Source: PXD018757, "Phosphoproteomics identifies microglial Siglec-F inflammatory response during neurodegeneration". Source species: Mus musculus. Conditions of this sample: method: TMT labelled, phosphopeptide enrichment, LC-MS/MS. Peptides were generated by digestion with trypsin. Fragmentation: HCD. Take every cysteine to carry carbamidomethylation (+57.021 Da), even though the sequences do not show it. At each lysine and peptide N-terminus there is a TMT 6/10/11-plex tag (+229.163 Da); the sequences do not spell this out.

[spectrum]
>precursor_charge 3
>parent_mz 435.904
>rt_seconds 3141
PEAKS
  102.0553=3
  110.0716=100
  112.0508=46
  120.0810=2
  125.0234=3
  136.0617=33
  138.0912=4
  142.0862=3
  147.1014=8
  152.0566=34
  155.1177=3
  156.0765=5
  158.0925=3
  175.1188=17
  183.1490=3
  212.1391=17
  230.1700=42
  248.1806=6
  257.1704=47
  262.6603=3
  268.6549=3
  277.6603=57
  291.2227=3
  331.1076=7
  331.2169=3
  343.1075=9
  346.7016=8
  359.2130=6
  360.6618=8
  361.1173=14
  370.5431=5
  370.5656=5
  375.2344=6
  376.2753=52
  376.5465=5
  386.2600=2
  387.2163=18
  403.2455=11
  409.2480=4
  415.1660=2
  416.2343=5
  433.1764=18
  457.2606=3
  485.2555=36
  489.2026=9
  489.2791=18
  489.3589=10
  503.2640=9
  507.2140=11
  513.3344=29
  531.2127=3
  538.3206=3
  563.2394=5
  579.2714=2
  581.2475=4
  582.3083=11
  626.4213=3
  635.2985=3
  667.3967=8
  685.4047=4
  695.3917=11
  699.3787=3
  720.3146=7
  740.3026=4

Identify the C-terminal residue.
Lysine, written K.

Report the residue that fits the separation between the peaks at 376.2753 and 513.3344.
With a residue mass of 137.0589, histidine (H) matches the gap of 137.0591.

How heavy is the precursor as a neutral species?
1304.690 Da, obtained as 3 × (m/z − 1.00728).

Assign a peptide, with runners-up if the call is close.
  EGS(ph)PLHK (confidence 0.99)

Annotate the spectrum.
m/z 376.2753: y1
m/z 513.3344: y2
m/z 257.1704: y2++
m/z 626.4213: y3
m/z 359.2130: b1
m/z 416.2343: b2
m/z 485.2555: b3-H3PO4
m/z 582.3083: b4-H3PO4
m/z 695.3917: b5-H3PO4
m/z 331.2169: a1
m/z 403.2455: parent-H3PO4+++
m/z 102.0553: imm. E
m/z 110.0716: imm. H
m/z 230.1700: whole tag

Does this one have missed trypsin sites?
Count: 0.

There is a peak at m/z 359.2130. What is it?
The ion b1 gives the peak at m/z 359.2130; it corresponds to the first residue (E), charge 1+.

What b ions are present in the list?
b1 and b2.

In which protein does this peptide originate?
CAP-Gly domain-containing linker protein 2 (Clip2, Q9Z0H8), residues 41 to 47 (not unique: other genes encoding it, 1).